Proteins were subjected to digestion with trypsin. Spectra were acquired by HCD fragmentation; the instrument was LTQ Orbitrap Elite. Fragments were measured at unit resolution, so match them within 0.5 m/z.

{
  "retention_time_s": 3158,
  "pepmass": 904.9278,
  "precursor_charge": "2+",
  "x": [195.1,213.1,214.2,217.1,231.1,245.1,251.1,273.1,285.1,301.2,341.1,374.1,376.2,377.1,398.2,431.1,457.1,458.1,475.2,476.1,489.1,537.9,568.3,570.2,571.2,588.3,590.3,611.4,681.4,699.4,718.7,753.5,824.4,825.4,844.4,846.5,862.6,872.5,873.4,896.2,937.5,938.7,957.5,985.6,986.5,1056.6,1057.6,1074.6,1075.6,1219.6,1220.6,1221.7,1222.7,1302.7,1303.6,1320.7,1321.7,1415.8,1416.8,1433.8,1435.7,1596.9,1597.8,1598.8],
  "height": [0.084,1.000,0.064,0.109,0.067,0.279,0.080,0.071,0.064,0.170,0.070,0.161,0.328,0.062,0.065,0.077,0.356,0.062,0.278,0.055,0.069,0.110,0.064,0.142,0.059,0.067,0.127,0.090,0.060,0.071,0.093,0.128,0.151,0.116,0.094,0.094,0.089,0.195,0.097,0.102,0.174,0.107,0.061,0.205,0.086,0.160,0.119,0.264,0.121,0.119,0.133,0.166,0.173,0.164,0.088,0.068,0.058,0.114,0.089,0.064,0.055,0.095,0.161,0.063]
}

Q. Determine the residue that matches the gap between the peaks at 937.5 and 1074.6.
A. Delta = 137.1; match: histidine (H) (residue mass 137.1).

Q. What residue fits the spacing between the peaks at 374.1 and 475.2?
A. The distance between the peaks is 101.1, which fits the residue mass of threonine (T), 101.0.

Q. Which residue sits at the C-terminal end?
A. G, glycine.

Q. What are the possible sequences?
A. DEETIFHLAYTIYHG
Posterior probability: 99%

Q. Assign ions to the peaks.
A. y2-H2O 195.1 | y2 213.1 | a2 217.1 | b2 245.1 | b3 374.1 | y3 376.2 | y3 iso1 377.1 | b4-H2O 457.1 | b4-H2O iso1 458.1 | b4 475.2 | b4 iso1 476.1 | y9²⁺ 537.9 | b5-H2O 570.2 | b5-H2O iso1 571.2 | b5 588.3 | y5 590.3 | y10²⁺ 611.4 | y12²⁺ 718.7 | y6 753.5 | y7 824.4 | a7 844.4 | b7 872.5 | b7 iso1 873.4 | prec-H2O²⁺ 896.2 | y8 937.5 | y8 iso1 938.7 | a8 957.5 | b8 985.6 | b8 iso1 986.5 | b9 1056.6 | b9 iso1 1057.6 | y9 1074.6 | y9 iso1 1075.6 | b10 1219.6 | y10 1221.7 | b11-H2O 1302.7 | b11-H2O iso1 1303.6 | b11 1320.7 | b11 iso1 1321.7 | b12-H2O 1415.8 | b12-H2O iso1 1416.8 | b12 1433.8 | y12 1435.7 | b13 1596.9